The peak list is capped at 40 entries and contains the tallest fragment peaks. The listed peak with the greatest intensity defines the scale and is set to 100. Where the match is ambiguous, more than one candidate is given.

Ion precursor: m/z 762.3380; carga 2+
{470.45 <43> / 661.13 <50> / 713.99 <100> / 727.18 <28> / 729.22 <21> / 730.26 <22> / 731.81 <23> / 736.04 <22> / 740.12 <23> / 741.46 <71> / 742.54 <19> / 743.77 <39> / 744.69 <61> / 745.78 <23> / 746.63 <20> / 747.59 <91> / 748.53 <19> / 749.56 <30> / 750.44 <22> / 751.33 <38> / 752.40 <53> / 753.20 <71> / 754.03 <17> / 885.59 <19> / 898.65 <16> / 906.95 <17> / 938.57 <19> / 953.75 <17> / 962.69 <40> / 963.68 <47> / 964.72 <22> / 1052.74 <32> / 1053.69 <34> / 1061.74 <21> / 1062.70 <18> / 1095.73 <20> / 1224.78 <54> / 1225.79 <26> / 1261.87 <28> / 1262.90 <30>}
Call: WIESDTEDSWAGK
Estimated confidence: weak
Neutral mass: 1522.661 Da
Matched peaks:
mz,ion
753.20,parent-H2O++
1224.78,y11
1225.79,y11 isotope

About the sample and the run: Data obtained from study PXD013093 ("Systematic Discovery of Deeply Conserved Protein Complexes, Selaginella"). organism=Selaginella moellendorffii. Recorded for this sample: run type: fraction series; material: green tissue; extract: native protein extract, size exclusion chromatography; fraction: SEC fraction 04. The digestion used trypsin. Instrument = Orbitrap Fusion Lumos. Fragment masses are of low resolution, good to about 0.5 m/z.